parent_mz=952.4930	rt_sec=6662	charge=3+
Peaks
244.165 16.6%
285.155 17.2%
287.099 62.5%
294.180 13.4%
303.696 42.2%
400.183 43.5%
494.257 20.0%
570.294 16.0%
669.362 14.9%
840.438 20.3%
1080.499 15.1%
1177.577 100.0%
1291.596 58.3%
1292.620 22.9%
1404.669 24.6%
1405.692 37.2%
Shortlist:
1. NGDIVAVNGITGQVIINPTEDQIAEFK (very likely, 90%)
Modifications: none | Chemical formula: C125H203N33O43 | Monoisotopic mass: 2854.4713 Da | Precursor mass error: -4.9 ppm | Share of listed intensity explained: 66% | Taxon: Streptococcus mutans | Observed mass: 2854.457 Da | Residues whose order the peaks leave open: N1-D3, V5-A6, N8-I16, P18-I23, A24-E25, F26-K27
Identified fragments: y10 1177.577 | b3 287.099 | y11 1291.596 | b4 400.183 | y4 494.257 | internal AVN 285.155 | b6 570.294 | b7 669.362 | y2 294.180

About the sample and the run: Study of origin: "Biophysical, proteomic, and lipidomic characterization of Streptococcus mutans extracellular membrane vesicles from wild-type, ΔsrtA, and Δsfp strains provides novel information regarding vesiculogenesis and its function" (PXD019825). The specimen is from Streptococcus mutans serotype C. The sample: material: cytoplasmic membrane; medium: Terleckyj defined medium; genotype: sfp deletion. Protein cleavage by trypsin. Instrument | Q Exactive HF.